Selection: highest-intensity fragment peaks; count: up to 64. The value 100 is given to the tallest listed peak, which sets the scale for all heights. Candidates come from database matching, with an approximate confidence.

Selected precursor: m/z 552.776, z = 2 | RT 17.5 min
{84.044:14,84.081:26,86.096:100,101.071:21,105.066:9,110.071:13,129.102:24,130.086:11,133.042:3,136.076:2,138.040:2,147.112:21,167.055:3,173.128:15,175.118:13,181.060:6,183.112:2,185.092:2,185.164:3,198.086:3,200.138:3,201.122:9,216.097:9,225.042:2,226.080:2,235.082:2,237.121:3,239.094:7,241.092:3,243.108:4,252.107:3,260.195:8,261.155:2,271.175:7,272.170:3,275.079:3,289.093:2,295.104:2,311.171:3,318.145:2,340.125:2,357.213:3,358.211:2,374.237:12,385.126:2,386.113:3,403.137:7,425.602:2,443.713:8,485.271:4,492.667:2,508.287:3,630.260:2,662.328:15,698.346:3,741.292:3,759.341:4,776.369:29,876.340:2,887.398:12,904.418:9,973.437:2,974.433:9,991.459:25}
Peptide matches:
1. ISQNC(+57.02)QNLK | 99%
PTMs: carbamidomethylation on C5
Chemical formula: C44H77N15O16S
Bond coverage: 7 of 8
Protein match: Sperm-associated antigen 17 (MEDL_44342, A0A8S3TML4)
Location: 510-518
Taxon: Mytilus edulis
Peak labels:
y1 +K 147.112
y2 +L 260.195
y3 +N 374.237
y5 +C(+57.02)Q 662.328
y6 +N 776.369
y7 +Q 904.418
y8 +S 991.459
b2 +IS 201.122
y1-H2O 129.102
y1-NH3 130.086
y3-NH3 357.213
y4-NH3 485.271
y6-NH3 759.341
y7-NH3 887.398
y8-NH3 974.433
b2-H2O 183.112
b3-H2O 311.171
a2 173.128
int SQ-H2O 198.086
int SQ 216.097
int QN 243.108
int NC(+57.02) 275.079
int C(+57.02)Q 289.093
int QNC(+57.02) 403.137
imm(Q-NH3) 84.044
imm(K-NH3) 84.081
imm(L/I) 86.096
imm(Q) 101.071
imm(C(cam)) 133.042

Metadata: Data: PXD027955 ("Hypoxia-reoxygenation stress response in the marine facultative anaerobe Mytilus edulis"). The sample was obtained from Mytilus edulis. The study tests how isolated mitochondria of the blue mussel respond to acute hypoxia-reoxygenation stress (10 min anoxia then 15 min reoxygenation) compared with normoxic controls. Enriched mitochondrial phosphoproteins were analysed by label-free LC-MS/MS in five biological replicates per condition. Conditions of this sample: material: digestive gland mitochondria; extract: phosphoprotein enrichment; treatment: hypoxia-reoxygenation (10 min anoxia, 15 min reoxygenation). Cleaved with trypsin. MS used: Q Exactive.